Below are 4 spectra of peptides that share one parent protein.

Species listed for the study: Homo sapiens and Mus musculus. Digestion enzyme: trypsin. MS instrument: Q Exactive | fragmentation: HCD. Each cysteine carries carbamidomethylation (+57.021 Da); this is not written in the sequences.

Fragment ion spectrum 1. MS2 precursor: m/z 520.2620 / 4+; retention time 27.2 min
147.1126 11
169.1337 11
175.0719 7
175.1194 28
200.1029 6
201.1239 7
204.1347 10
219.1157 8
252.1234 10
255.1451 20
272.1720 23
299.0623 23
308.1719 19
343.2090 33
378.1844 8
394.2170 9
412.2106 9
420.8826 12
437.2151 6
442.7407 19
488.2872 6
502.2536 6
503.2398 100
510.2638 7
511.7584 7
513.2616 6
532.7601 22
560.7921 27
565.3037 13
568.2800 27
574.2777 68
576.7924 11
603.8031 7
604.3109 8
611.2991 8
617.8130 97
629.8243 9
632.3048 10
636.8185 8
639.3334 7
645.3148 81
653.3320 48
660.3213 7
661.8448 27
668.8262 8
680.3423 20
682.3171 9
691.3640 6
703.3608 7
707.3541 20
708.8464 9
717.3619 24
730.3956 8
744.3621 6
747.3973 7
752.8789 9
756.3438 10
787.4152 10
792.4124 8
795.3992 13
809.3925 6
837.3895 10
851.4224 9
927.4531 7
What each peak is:
y1 +R	175.1194
y2 +P	272.1720
y3 +A	343.2090
y4 +C	503.2398
y4++	252.1234
y5 +A	574.2777
y6 +A	645.3148
y18+++	660.3213
b3 +VAH	308.1719
b4 +E	437.2151
b10++	560.7921
b11++ +N	617.8130
b11+++	412.2106
b12++ +A	653.3320
b13++ +Q	717.3619
b14++ +A	752.8789
b14+++	502.2536
y2-NH3	255.1451
y7-NH3	756.3438
b13-NH3++	708.8464
b14-NH3++	744.3621
internal AQ	200.1029
Match: VAHEEERVGLNAQAACAPR
Confidence: 99%
Other contenders: none

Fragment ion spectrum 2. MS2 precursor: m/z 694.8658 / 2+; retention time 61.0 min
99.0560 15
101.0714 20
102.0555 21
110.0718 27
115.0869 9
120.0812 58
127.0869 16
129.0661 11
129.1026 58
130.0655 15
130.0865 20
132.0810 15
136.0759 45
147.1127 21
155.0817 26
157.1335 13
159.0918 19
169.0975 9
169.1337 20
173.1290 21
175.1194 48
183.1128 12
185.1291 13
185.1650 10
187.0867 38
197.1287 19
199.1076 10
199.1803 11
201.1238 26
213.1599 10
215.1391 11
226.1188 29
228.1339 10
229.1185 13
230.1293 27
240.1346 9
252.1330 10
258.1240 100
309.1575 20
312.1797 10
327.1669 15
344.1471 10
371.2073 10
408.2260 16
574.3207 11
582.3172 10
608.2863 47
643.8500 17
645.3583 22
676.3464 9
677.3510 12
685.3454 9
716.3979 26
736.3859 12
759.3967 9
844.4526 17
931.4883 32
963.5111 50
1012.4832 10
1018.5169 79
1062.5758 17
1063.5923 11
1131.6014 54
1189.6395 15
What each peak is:
y1 +R	175.1194
y6	716.3979
y7 +Q	844.4526
y8 +S	931.4883
y9 +S	1018.5169
y10 +L	1131.6014
b2 +AW	258.1240
b3 +L	371.2073
a2	230.1293
imm(Q)	101.0714
imm(E)	102.0555
imm(W)	159.0918
Match: AWLSSQVAELER
Confidence: 98%
Other contenders: none

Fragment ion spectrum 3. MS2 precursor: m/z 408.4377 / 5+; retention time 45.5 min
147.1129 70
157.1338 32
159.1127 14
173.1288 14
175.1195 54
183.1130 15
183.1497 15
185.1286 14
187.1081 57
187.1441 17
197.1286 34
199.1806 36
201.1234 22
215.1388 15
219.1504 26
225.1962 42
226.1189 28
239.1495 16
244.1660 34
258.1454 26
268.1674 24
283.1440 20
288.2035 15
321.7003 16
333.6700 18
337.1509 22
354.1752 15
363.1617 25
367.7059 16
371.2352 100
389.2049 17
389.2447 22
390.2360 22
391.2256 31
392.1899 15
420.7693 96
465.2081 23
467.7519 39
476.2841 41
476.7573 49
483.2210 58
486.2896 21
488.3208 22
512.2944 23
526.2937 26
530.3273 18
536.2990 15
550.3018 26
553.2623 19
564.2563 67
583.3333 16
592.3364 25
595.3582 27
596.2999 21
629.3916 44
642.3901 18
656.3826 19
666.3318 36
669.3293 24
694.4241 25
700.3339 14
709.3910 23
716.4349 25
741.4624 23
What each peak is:
y1 +K	147.1129
y3 +LE	389.2447
y4 +P	486.2896
y5 +R	642.3901
y5++	321.7003
y6 +V	741.4624
y6++	371.2352
y7++ +V	420.7693
y10++ +DVE	592.3364
y11++ +K	656.3826
y2-H2O	258.1454
y8-H2O++	476.2841
y10-H2O++	583.3333
b3-H2O	354.1752
b4-H2O	483.2210
b5-H2O	596.2999
b6-H2O	709.3910
b8-H2O++	476.7573
b9-H2O++	526.2937
Match: ENKELLKDVEVVRPLEK
Confidence: 99%
Other contenders: none

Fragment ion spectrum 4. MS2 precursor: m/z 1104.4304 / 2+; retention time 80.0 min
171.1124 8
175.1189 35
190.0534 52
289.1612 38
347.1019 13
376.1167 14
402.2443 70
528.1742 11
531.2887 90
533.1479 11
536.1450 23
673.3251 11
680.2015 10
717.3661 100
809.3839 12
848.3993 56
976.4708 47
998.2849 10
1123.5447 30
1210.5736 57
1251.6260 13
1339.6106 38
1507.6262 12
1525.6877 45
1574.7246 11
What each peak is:
y1 +R	175.1189
y2 +N	289.1612
y3 +L	402.2443
y4 +E	531.2887
y5 +W	717.3661
y6 +M	848.3993
y7 +Q	976.4708
y8 +F	1123.5447
y9 +S	1210.5736
y10 +E	1339.6106
y12 +GE	1525.6877
b1 +[Acetyl]-M[Oxidation]	190.0534
b3 +EG	376.1167
b4 +C	536.1450
b8	998.2849
internal EGC	347.1019
Match: [Acetyl]-M[Oxidation]EGCM[Oxidation]GEESFQMWELNR
Confidence: 99%
Other contenders: none

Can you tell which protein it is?
Nestin (NES, P48681, Homo sapiens).